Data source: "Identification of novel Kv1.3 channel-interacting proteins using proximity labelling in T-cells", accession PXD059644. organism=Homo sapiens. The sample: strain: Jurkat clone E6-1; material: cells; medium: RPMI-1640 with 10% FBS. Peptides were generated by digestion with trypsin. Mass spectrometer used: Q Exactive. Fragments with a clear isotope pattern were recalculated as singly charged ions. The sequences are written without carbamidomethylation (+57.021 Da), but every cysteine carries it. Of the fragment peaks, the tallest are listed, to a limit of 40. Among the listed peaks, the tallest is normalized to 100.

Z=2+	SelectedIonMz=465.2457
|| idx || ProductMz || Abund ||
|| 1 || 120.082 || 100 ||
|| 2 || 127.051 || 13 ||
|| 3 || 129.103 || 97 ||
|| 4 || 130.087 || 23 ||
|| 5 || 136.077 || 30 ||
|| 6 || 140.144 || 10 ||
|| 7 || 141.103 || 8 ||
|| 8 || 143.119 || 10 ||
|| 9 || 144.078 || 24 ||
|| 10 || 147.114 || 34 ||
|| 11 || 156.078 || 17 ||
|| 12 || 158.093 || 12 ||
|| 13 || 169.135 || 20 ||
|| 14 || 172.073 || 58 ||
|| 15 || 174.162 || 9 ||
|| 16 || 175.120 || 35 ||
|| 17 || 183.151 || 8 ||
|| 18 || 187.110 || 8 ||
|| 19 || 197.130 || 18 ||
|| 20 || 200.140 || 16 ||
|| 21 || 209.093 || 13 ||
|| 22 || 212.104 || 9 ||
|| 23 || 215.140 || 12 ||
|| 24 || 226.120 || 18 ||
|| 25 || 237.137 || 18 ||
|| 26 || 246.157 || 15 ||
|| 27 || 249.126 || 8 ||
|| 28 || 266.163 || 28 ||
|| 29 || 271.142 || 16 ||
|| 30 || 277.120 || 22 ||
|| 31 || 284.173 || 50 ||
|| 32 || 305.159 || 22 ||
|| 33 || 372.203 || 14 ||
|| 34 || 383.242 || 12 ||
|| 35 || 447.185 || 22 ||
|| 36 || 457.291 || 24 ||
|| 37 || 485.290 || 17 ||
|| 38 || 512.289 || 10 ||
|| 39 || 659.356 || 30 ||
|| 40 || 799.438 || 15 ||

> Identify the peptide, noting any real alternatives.
NGVFEVHK
Match confidence: 0.99

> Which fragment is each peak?
mz,ion
120.082,immonium F
129.103,y1-H2O
130.087,y1-NH3
144.078,a2
147.114,y1
172.073,b2
266.163,y2-H2O
271.142,b3
284.173,y2
383.242,y3
512.289,y4
659.356,y5

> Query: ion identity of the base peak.
m/z 120.082 is assigned as immonium F, that is, the immonium ion of phenylalanine.